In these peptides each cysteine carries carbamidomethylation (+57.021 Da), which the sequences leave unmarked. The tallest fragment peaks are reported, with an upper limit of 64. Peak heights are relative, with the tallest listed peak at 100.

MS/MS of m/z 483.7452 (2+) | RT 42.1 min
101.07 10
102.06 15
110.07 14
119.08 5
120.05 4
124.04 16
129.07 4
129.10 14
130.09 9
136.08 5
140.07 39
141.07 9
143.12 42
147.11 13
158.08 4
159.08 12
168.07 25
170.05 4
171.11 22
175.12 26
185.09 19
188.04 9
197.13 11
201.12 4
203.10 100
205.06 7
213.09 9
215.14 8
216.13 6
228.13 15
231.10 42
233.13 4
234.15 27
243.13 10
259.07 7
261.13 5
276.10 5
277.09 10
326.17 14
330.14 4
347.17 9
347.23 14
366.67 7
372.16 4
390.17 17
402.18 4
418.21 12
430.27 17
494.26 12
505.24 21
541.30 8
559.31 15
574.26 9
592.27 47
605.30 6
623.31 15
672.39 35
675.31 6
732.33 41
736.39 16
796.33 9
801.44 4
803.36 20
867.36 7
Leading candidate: TEIEM(+15.99)LSK, strong; else TELEM(+15.99)LSK, very weak
I/L variants: identical fragment masses.
Chemical formula: C40H71N9O16S; Calculated monoisotopic mass: 965.4739 Da; Precursor mass error: +2.0 ppm; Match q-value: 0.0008; Observed mass: 965.476 Da
Fragment matches for the leading candidate:
  147.11 y1
  234.15 y2
  347.23 y3
  494.26 y4
  623.31 y5
  736.39 y6
  231.10 b2
  129.10 y1-H2O
  130.09 y1-NH3
  216.13 y2-H2O
  430.27 y4-CH4SO
  559.31 y5-CH4SO
  605.30 y5-H2O
  672.39 y6-CH4SO
  801.44 y7-CH4SO
  213.09 b2-H2O
  326.17 b3-H2O
  203.10 a2
  372.16 internal IEM(+15.99)-H2O
  390.17 internal IEM(+15.99)
  102.06 immonium E

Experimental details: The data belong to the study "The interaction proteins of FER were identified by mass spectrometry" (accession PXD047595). Sample organism: Arabidopsis thaliana. Conditions of this sample: genotype: FER-GFP transgenic; treatment: FER-GFP pull-down. The digestion used trypsin. Setup: Q Exactive Plus, HCD.